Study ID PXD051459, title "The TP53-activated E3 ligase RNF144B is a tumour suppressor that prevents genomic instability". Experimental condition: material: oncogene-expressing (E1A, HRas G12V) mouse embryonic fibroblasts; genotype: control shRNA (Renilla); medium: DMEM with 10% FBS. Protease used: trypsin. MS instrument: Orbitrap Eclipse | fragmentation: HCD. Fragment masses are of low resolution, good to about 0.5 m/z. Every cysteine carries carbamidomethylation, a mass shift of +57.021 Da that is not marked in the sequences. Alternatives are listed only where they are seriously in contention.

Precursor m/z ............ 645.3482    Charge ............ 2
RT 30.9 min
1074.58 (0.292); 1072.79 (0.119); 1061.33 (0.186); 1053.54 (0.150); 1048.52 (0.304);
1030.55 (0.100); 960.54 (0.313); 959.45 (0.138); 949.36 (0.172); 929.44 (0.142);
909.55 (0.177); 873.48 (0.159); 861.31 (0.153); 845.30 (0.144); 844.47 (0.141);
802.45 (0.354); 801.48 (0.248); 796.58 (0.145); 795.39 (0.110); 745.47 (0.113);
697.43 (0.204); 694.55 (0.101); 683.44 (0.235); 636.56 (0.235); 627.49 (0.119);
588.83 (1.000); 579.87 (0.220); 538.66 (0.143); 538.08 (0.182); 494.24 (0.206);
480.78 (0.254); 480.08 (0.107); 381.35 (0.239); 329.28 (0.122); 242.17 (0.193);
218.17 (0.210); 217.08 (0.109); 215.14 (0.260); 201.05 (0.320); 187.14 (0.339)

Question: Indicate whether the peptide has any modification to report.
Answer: Negative.

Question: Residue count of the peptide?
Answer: 12 residues in total.

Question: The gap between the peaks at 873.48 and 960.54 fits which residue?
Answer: Here the gap is 87.06, a match for serine (S) with its residue mass of 87.03.

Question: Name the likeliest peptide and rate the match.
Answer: MPTSTALDRVAK (prob. 85%); alternatively other (prob. 15%)

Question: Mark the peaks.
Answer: a2 = 201.05; y9 = 960.54; y9^2 = 480.78; prec-H2O^2 = 636.56; y6-H2O = 683.44; y11^2 = 579.87; y2 = 218.17; y10 = 1061.33; y8 = 873.48

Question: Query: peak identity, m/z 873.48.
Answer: The ion y8 accounts for m/z 873.48: the last 8 residues (TALDRVAK), charge 1+.

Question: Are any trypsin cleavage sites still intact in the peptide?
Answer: Yes; the enzyme missed 1, after R9.

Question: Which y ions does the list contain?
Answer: y2, y8, y9, y10 and y11.

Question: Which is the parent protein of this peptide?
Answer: Phosphoglucomutase-like protein 5 (Pgm5, Q8BZF8), residues 340 to 351.